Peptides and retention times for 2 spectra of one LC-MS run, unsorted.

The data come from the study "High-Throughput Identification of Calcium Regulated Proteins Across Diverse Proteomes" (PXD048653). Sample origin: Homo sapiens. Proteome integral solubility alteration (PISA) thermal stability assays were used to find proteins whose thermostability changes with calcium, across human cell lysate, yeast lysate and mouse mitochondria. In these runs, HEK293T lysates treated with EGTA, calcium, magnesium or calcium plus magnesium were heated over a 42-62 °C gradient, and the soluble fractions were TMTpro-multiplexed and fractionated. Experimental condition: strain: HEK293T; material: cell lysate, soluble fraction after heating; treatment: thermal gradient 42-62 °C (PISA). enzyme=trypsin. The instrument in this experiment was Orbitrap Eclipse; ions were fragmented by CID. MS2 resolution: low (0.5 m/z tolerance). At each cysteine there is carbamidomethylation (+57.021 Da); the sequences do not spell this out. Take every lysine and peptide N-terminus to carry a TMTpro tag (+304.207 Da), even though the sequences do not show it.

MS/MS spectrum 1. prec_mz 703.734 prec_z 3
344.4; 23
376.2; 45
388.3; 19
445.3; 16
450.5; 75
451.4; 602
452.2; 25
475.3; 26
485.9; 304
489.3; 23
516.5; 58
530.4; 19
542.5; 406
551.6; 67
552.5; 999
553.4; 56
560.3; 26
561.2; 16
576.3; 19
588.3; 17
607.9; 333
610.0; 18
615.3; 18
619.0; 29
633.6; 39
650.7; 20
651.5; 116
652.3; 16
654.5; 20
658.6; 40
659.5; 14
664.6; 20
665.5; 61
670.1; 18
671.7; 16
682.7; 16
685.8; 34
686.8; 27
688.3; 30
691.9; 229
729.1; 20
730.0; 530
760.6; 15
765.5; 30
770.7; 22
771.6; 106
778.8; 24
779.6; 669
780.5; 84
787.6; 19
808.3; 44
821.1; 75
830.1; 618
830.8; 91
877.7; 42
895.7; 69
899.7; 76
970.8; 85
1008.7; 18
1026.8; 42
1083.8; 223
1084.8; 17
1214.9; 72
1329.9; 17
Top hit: PQQIQALMDEVTK
P(correct): 99%
Assignments: 451.4 y1+, 452.2 y1+ isotope, 485.9 b6++, 542.5 b7++, 552.5 y2+, 553.4 y2+ isotope, 607.9 b8++, 633.6 y3-H2O+, 651.5 y3+, 652.3 y3+ isotope, 658.6 b3+, 659.5 b3+ isotope, 665.5 b9++, 730.0 b10++, 770.7 b11-H2O++, 771.6 b4+, 779.6 b11++, 821.1 b12-H2O++, 830.1 b12++, 877.7 y5-H2O+, 895.7 y5+, 899.7 b5+, 970.8 b6+, 1026.8 y6+, 1083.8 b7+, 1084.8 b7+ isotope, 1214.9 b8+, 1329.9 b9+
RT (min): 158.5

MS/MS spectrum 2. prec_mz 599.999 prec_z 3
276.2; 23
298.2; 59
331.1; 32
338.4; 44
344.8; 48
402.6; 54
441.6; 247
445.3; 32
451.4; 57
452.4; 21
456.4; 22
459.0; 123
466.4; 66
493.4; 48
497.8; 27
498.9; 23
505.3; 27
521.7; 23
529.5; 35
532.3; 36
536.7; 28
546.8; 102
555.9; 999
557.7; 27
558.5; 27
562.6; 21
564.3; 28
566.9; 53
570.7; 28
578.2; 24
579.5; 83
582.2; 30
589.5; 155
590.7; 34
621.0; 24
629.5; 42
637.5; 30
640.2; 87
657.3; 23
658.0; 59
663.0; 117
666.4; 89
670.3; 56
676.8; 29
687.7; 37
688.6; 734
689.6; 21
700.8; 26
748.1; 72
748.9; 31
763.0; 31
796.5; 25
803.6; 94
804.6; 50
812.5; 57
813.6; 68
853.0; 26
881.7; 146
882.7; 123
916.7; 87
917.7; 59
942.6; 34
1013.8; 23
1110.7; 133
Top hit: GVAGVPAEFSIW(kyn)TR
P(correct): 85%
Not ruled out: another sequence or form [15%]
Assignments: 466.4 y3+, 493.4 b8++, 555.9 y9++, 566.9 b9++, 579.5 y4+, 589.5 b4+, 590.7 b4+ isotope, 666.4 y5+, 688.6 b5+, 689.6 b5+ isotope, 803.6 b13-H2O++, 813.6 y6+, 942.6 y7+, 1013.8 y8+, 1110.7 y9+
RT (min): 125.4